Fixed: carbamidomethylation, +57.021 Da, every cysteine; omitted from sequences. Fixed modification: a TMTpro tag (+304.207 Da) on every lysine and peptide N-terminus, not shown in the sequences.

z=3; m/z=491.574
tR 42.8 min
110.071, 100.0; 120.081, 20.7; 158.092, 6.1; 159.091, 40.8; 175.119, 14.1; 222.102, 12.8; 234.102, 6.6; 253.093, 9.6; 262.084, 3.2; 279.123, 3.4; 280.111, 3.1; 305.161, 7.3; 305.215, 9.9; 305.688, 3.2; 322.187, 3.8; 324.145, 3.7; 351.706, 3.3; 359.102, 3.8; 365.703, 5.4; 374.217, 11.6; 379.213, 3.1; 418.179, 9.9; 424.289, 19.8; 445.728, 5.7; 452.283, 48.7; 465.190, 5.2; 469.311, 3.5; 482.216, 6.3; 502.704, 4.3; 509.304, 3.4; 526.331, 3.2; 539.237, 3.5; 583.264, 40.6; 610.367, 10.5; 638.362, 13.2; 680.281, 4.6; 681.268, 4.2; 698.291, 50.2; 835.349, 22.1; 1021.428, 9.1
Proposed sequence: FWHDTCFR (secure, 99%)
Modifications: only the fixed ones
Molecular formula: C62[13C]7H94N16[15N]2O16S
Calculated mass: 1471.6991 Da
Explained intensity: 88%
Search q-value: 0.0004
From protein: Four and a half LIM domains protein 1 (FHL1, Q13642)
Order not fixed by the main ion series: none
Identified fragments:
110.071, 100.0 (imm. H); 120.081, 20.7 (imm. F); 158.092, 6.1 (y1-NH3+); 159.091, 40.8 (imm. W); 175.119, 14.1 (y1+); 222.102, 12.8 (none); 234.102, 6.6 (none); 253.093, 9.6 (internal HD); 262.084, 3.2 (internal TC); 279.123, 3.4 (y6+++); 280.111, 3.1 (none); 305.161, 7.3 (y2-NH3+); 305.215, 9.9 (tag ion); 305.688, 3.2 (none); 322.187, 3.8 (y2+); 324.145, 3.7 (internal WH); 351.706, 3.3 (none); 359.102, 3.8 (none); 365.703, 5.4 (none); 374.217, 11.6 (none); 379.213, 3.1 (b3-H2O++); 418.179, 9.9 (y6++); 424.289, 19.8 (a1+); 445.728, 5.7 (b4++); 452.283, 48.7 (b1+); 465.190, 5.2 (y3-NH3+); 469.311, 3.5 (none); 482.216, 6.3 (y3+); 502.704, 4.3 (y7-NH3++); 509.304, 3.4 (none); 526.331, 3.2 (none); 539.237, 3.5 (none); 583.264, 40.6 (y4+); 610.367, 10.5 (a2+); 638.362, 13.2 (b2+); 680.281, 4.6 (y5-H2O+); 681.268, 4.2 (y5-NH3+); 698.291, 50.2 (y5+); 835.349, 22.1 (y6+); 1021.428, 9.1 (y7+)

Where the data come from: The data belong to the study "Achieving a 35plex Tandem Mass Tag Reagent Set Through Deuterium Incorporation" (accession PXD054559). The sample under study is from Homo sapiens. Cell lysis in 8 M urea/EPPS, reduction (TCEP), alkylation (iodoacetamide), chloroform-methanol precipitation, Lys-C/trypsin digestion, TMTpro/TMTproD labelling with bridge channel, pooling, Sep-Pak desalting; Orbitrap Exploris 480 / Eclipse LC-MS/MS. Sample details: material: cells. Digestion of the proteins employed trypsin. Peptides were fragmented with HCD.